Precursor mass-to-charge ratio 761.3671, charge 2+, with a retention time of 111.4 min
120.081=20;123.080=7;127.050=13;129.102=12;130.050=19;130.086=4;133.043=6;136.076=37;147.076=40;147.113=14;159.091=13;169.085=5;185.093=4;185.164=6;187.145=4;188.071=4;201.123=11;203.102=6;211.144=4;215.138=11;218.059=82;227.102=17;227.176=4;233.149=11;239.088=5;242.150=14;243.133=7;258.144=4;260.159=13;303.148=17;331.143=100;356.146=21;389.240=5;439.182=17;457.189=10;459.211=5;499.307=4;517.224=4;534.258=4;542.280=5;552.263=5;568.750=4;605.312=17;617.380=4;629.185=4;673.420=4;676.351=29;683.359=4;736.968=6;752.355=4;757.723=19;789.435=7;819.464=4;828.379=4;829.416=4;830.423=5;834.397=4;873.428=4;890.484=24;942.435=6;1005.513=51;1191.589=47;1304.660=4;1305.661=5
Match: C(cam)GLWDTIASELEK 0.99
Precursor error: +1.0 ppm | Matched intensity: 54% | Backbone bonds with an ion: 9 of 12 | Protein match: Alcohol dehydrogenase 3 (GL50803_003593, E2RTP3) | Protein positions: 58-70 | Neutral mass: 1520.720 Da | Order not fixed by the main ion series: C1-G2, S9-E10, L11-E12
Peak annotations:
120.081=20 [unknown];123.080=7 [unknown];127.050=13 [unknown];129.102=12 [y1-H2O+];130.050=19 [unknown];130.086=4 [y1-NH3+];133.043=6 [a1+];136.076=37 [unknown];147.076=40 [unknown];147.113=14 [y1+];159.091=13 [imm(W)];169.085=5 [unknown];185.093=4 [unknown];185.164=6 [unknown];187.145=4 [int TI-CO];188.071=4 [unknown];201.123=11 [unknown];203.102=6 [unknown];211.144=4 [unknown];215.138=11 [int TI];218.059=82 [b2+];227.102=17 [unknown];227.176=4 [unknown];233.149=11 [unknown];239.088=5 [unknown];242.150=14 [unknown];243.133=7 [int EL];258.144=4 [y2-H2O+];260.159=13 [unknown];303.148=17 [a3+];331.143=100 [b3+];356.146=21 [unknown];389.240=5 [y3+];439.182=17 [unknown];457.189=10 [unknown];459.211=5 [int SELE];499.307=4 [unknown];517.224=4 [b4+];534.258=4 [unknown];542.280=5 [unknown];552.263=5 [unknown];568.750=4 [unknown];605.312=17 [y5+];617.380=4 [unknown];629.185=4 [unknown];673.420=4 [unknown];676.351=29 [y6+];683.359=4 [unknown];736.968=6 [unknown];752.355=4 [parent-H2O++];757.723=19 [unknown];789.435=7 [y7+];819.464=4 [unknown];828.379=4 [unknown];829.416=4 [unknown];830.423=5 [unknown];834.397=4 [unknown];873.428=4 [unknown];890.484=24 [y8+];942.435=6 [unknown];1005.513=51 [y9+];1191.589=47 [y10+];1304.660=4 [unknown];1305.661=5 [unknown]

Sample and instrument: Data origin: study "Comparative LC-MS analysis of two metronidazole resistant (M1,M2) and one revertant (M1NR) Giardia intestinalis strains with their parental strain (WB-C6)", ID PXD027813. Derived from Giardia lamblia ATCC 50803. Conditions of this sample: material: trophozoite cells; medium: TYI-S-33; strain: WB-C6; genotype: parental, metronidazole sensitive. Protease for the digest: trypsin. Precursors were fragmented using HCD; instrument: Q Exactive Plus.